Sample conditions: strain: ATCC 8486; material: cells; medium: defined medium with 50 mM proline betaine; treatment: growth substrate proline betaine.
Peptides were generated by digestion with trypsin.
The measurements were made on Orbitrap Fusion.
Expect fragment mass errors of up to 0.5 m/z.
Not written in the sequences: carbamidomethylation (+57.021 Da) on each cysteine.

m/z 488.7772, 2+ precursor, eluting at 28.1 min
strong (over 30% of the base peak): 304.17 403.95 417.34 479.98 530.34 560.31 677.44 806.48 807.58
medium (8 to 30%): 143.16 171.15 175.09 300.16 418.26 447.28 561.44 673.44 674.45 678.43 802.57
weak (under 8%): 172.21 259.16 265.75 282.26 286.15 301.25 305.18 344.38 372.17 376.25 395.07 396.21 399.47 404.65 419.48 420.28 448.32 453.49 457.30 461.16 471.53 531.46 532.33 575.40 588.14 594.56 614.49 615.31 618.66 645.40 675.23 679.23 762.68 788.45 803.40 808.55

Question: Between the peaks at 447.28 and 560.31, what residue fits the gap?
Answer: A residue mass of 113.08, that of leucine or isoleucine (L/I), matches the observed gap of 113.03.

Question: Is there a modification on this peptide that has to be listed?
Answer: None to report.

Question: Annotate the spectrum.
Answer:
| m/z | ion |
|---|---|
| 806.48 | y6 |
| 677.44 | y5 |
| 304.17 | y2 |
| 417.34 | y3 |
| 807.58 | y6 13C |
| 479.98 | p-H2O++ |
| 560.31 | b5 |
| 403.95 | y6++ |
| 530.34 | y4 |
| 673.44 | b6 |
| 171.15 | b2 |
| 447.28 | b4 |
| 678.43 | y5 13C |
| 300.16 | b3 |
| 143.16 | a2 |
| 418.26 | y3 13C |
| 175.09 | y1 |
| 802.57 | b7 |
| 674.45 | b6 13C |
| 561.44 | b5 13C |
| 531.46 | y4 13C |
| 453.49 | y7++ |
| 803.40 | b7 13C |
| 286.15 | y2-H2O |
| 448.32 | b4 13C |

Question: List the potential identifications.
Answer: AVEFILER
Confidence: near certain, 99%

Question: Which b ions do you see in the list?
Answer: b2, b3, b4, b5, b6 and b7.